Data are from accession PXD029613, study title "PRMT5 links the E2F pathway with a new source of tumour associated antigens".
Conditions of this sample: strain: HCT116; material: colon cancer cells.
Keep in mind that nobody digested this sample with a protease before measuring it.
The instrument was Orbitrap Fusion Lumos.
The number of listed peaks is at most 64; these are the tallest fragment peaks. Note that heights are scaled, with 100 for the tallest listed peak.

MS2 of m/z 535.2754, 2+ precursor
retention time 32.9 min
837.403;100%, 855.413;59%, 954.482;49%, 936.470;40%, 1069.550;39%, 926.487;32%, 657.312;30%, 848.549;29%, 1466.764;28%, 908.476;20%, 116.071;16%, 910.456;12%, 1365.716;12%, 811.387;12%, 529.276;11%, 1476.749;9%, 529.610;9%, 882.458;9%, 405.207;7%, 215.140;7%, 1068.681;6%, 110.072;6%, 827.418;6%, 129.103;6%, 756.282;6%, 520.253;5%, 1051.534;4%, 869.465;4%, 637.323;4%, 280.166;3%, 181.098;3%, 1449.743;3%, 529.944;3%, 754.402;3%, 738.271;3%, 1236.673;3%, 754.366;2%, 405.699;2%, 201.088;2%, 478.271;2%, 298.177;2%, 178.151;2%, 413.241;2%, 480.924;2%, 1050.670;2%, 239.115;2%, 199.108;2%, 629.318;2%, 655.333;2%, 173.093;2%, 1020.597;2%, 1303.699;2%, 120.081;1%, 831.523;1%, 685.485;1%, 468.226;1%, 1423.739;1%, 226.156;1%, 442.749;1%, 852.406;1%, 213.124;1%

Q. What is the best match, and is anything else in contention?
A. AEYRHPTVP
Probability correct: 0.99

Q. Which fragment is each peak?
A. [(837.40, "b7-H2O"), (855.41, "b7"), (954.48, "b8"), (936.47, "b8-H2O"), (1069.55, "parent"), (926.49, "a8"), (657.31, "b5"), (116.07, "y1"), (215.14, "y2"), (110.07, "imm H"), (827.42, "a7"), (520.25, "b4"), (869.47, "y7"), (181.10, "int. PT-H2O"), (754.37, "b6"), (201.09, "b2"), (298.18, "y3-H2O"), (413.24, "y4"), (199.11, "int. PT"), (629.32, "a5"), (173.09, "a2")]

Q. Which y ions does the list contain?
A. y1, y2, y4 and y7.

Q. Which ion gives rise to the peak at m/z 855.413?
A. What appears at m/z 855.413 is b7, namely the first 7 residues (AEYRHPT), charge 1+.

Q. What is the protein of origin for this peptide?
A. Abnormal spindle-like microcephaly-associated protein (ASPM, Q8IZT6), residues 863 to 871.

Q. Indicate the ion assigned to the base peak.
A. The ion b7-H2O gives the peak at m/z 837.403; it corresponds to the first 7 residues (AEYRHPT), charge 1+ after loss of water.